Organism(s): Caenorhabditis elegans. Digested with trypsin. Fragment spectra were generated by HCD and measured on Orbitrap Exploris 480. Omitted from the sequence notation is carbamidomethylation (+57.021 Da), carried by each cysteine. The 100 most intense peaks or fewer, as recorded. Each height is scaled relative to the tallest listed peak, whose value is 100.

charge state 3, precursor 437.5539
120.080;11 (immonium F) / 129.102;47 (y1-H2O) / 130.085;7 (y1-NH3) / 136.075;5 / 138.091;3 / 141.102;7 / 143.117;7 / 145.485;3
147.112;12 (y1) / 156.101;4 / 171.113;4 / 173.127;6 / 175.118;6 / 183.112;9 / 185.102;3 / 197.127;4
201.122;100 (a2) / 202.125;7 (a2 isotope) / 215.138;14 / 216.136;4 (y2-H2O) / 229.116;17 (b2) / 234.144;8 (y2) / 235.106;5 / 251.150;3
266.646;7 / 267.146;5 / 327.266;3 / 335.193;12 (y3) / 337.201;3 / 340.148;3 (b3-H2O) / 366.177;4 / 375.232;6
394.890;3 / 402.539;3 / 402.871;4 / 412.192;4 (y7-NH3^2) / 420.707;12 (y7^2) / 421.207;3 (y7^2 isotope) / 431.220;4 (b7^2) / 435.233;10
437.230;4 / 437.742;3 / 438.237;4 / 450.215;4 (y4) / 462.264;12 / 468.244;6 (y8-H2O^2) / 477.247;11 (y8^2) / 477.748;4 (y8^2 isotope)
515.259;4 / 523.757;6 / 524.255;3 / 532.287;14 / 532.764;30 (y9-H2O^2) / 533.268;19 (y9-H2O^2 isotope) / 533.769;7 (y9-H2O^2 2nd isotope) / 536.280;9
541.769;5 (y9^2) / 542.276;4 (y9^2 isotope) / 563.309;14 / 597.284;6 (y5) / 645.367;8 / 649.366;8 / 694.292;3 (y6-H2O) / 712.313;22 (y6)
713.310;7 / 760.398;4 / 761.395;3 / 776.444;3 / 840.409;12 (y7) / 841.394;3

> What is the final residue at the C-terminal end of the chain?
K = lysine.

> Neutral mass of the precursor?
1309.640 Da. Working: subtract the proton mass 1.00728 from the m/z, then multiply by 3.

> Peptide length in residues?
The peptide has 11 residues.

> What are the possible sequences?
DLELKDFDTSK
Probability: 99%
Other possibilities: none